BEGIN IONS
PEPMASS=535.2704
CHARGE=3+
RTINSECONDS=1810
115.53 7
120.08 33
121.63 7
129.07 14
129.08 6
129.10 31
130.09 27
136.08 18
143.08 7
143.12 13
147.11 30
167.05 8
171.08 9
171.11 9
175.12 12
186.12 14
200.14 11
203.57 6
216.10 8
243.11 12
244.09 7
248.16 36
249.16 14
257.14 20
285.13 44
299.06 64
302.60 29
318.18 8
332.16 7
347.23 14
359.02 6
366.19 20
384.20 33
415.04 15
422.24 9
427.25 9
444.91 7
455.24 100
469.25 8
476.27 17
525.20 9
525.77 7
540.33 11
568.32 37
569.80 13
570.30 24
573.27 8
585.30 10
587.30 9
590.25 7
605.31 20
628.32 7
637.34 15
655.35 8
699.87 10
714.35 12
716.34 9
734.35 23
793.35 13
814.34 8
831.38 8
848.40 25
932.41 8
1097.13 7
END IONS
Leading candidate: HFVALSTNEEEVTK 99%
Modified residues: none; Error: +0.3 ppm; Share of listed intensity explained: 60%; Backbone bonds with an ion: 12 of 13; From protein: Glucose-6-phosphate isomerase (ASPBRDRAFT_43188, A0A1L9UJF7); Residues: 247-260; Species: Aspergillus brasiliensis; Observed mass: 1602.789 Da; Stretches of unproven order: H1-F2
Annotated peaks: imm F (120.08); y1-H2O (129.10); y1-NH3 (130.09); int. VA-CO (143.12); y1 (147.11); int. VA (171.11); int. TN (216.10); int. NE (244.09); y2 (248.16); a2 (257.14); b2 (285.13); int. FVA (318.18); y3 (347.23); b3-H2O (366.19); b3 (384.20); a4 (427.25); b4 (455.24); y4 (476.27); a5 (540.33); b5 (568.32); y5-H2O (587.30); y5 (605.31); b6-H2O (637.34); b6 (655.35); y6-H2O (716.34); y6 (734.35); y7-NH3 (831.38); y7 (848.40); y8-NH3 (932.41)

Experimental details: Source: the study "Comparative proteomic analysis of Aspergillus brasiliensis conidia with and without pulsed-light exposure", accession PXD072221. This sample is of Aspergillus brasiliensis CBS 101740 origin. Shotgun proteomics compared Aspergillus brasiliensis conidia exposed to a high-fluence pulsed-light treatment (xenon lamp) with untreated conidia, to assess molecular alterations such as oxidative damage. Four biological replicates per condition, label-free. Conditions of this sample: strain: CBS 101740; material: conidia; treatment: untreated control; dose: 0 J/cm2. Digested with trypsin. Source instrument: Q Exactive HF.